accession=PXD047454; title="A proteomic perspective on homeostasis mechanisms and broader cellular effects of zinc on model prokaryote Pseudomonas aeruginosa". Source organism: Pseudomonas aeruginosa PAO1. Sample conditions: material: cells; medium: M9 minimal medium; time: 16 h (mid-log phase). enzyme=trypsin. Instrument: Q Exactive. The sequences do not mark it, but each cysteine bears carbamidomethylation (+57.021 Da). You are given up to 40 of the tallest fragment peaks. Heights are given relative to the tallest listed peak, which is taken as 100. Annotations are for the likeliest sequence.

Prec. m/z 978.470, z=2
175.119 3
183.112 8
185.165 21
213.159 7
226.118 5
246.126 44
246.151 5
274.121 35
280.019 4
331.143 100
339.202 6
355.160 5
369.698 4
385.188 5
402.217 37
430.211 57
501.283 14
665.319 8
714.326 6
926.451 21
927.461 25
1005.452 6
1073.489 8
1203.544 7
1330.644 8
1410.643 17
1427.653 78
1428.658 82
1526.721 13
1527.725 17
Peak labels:
- b3, 331.143
- y11 isotope, 1428.658
- y11, 1427.653
- b4, 430.211
- a2, 246.126
- a4, 402.217
- b2, 274.121
- y7 isotope, 927.461
- y7, 926.451
- y11-NH3, 1410.643
- y12 isotope, 1527.725
- y12, 1526.721
- y5, 665.319
- y8, 1073.489
- y11 2+, 714.326
- PQE internal, 355.160
- PQ internal, 226.118
Top candidate: CLGVVPQEFNFNQFEK (high)
Modifications: only the fixed ones
Chemical formula: C89H130N22O26S
Monoisotopic mass: 1954.9247 Da
Explained intensity: 85%
Cleavages seen: 7 of 15
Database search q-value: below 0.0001
Source protein: Probable ATP-binding component of ABC transporter (PA2812, Q9I031)
Residues: 79-94
Precursor neutral mass: 1954.925 Da